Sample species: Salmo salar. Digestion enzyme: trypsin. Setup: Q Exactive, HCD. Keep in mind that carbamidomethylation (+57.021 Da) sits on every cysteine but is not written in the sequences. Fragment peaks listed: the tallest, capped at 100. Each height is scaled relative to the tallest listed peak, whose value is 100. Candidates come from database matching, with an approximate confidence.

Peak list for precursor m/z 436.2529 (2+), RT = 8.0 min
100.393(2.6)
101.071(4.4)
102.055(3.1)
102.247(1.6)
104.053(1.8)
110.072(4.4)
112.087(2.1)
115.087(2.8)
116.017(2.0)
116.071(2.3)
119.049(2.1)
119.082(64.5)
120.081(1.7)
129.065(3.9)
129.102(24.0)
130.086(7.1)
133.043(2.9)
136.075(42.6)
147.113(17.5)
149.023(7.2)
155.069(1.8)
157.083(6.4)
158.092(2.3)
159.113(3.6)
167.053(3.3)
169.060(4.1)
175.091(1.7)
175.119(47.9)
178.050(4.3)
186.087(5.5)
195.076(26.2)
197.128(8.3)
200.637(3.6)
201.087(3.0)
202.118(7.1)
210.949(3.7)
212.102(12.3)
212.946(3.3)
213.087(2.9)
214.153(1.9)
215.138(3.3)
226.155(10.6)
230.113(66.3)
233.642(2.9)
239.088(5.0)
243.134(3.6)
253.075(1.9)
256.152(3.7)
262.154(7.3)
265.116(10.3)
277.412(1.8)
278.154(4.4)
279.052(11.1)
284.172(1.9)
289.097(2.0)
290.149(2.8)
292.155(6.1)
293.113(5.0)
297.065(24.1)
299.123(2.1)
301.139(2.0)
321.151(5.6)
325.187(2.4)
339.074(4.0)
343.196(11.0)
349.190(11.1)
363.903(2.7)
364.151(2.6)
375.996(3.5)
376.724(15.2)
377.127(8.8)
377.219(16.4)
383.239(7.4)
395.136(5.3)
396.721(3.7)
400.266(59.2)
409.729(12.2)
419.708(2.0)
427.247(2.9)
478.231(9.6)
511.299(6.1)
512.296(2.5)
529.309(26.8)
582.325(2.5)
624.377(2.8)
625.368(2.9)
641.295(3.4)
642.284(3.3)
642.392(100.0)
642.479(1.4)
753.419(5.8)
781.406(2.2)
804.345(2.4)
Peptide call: TQLEPKR (confidence 0.95)
Modifications: none | Formula: C37H66N12O12 | Error: -1.2 ppm | Backbone bonds with an ion: 4 of 6 | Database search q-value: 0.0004 | Residues whose order the peaks leave open: T1-Q2, P5-K6
Peak labels: y1 = 175.119, y3 = 400.266, y4 = 529.309, y5 = 642.392, b2 = 230.113, b3 = 343.196, y1-NH3 = 158.092, y3-NH3 = 383.239, y4-H2O = 511.299, y4-H2O++ = 256.152, y5-H2O = 624.377, y5-NH3 = 625.368, y6-NH3 = 753.419, y6-H2O++ = 376.724, y6-NH3++ = 377.219, b2-H2O = 212.102, b2-NH3 = 213.087, b3-H2O = 325.187, a2 = 202.118, p-H2O++ = 427.247, LE-CO internal = 215.138, PK internal = 226.155, LE internal = 243.134, Q immonium = 101.071, E immonium = 102.055, R-NH3 immonium = 112.087